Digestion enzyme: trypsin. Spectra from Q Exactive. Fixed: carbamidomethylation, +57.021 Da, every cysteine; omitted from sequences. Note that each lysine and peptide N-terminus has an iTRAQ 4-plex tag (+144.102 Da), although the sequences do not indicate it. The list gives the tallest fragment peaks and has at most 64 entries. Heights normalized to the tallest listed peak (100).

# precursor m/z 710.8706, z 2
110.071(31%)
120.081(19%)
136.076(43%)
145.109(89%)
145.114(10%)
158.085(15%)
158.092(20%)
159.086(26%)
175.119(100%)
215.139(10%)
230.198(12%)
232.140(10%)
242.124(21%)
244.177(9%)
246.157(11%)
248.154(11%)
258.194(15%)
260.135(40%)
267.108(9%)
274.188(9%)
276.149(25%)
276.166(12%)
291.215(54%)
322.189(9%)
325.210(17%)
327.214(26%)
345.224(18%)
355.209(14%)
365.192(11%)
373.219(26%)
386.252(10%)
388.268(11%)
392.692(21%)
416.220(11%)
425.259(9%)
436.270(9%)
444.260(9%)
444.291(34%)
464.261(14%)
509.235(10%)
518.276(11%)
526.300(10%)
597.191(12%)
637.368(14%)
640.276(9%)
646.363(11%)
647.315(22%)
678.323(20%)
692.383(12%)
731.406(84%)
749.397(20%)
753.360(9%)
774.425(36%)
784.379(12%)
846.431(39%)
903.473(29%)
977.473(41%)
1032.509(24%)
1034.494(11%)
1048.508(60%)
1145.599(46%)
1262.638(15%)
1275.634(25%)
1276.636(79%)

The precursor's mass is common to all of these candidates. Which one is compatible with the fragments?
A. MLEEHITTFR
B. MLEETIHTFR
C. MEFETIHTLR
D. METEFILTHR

A, MLEEHITTFR.

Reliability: very strong
Fragment assignments: 175.119 (y1); 145.109 (cleaved tag); 1145.599 (y9); 774.425 (y6); 110.071 (imm(H)); 903.473 (y7); 276.149 (b1); 1032.509 (y8); 647.315 (b4); 392.692 (b5^2); 158.092 (y1-NH3); 120.081 (imm(F)); 637.368 (y5); 784.379 (b5); 518.276 (b3); 248.154 (a1); 509.235 (LEEH internal); 322.189 (y2)